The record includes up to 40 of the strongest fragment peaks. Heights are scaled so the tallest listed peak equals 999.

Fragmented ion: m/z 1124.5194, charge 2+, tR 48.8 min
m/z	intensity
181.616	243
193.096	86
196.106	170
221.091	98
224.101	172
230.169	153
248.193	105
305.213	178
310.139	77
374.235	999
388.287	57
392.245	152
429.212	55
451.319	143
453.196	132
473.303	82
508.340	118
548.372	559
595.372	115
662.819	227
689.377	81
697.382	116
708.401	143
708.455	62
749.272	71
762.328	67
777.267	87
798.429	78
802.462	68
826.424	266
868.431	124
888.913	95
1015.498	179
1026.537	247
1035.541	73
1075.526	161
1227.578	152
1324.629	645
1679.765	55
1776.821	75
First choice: (+304.21)-S(+79.97)PPEEPPDFC(+57.02)C(+57.02)PK(+304.21), 99%
Molecular formula: C83[13C]14H149N18[15N]4O32PS2 | Calculated monoisotopic mass: 2247.0238 Da | Precursor mass error: +0.2 ppm | Share of listed intensity explained: 50% | Backbone bonds with an ion: 9 of 12 | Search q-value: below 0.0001 | Order not fixed by the main ion series: P3-E5, P7-D8
Peak annotations:
181.616	243	?
193.096	86	?
196.106	170	?
221.091	98	?
224.101	172	?
230.169	153	?
248.193	105	?
305.213	178	intact tag
310.139	77	internal-PPD
374.235	999	?
388.287	57	?
392.245	152	?
429.212	55	?
451.319	143	y1
453.196	132	internal-PPEE
473.303	82	?
508.340	118	?
548.372	559	y2
595.372	115	?
662.819	227	y8++
689.377	81	?
697.382	116	b4-H3PO4
708.401	143	y3
708.455	62	?
749.272	71	?
762.328	67	?
777.267	87	internal-PPDFC(+57.02)C(+57.02)
798.429	78	?
802.462	68	?
826.424	266	b5-H3PO4
868.431	124	y4
888.913	95	y12++
1015.498	179	y5
1026.537	247	?
1035.541	73	?
1075.526	161	parent-H3PO4++
1227.578	152	y7
1324.629	645	y8
1679.765	55	y11
1776.821	75	y12

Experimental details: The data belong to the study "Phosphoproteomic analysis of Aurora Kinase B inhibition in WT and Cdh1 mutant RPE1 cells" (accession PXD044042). Source organism: Homo sapiens. Recorded for this sample: strain: RPE1; material: cells; tmt mix: wild type and Cdh1 mutant, barasertib and untreated. Digest: trypsin. The instrument in this experiment was Orbitrap Eclipse; ions were fragmented by HCD.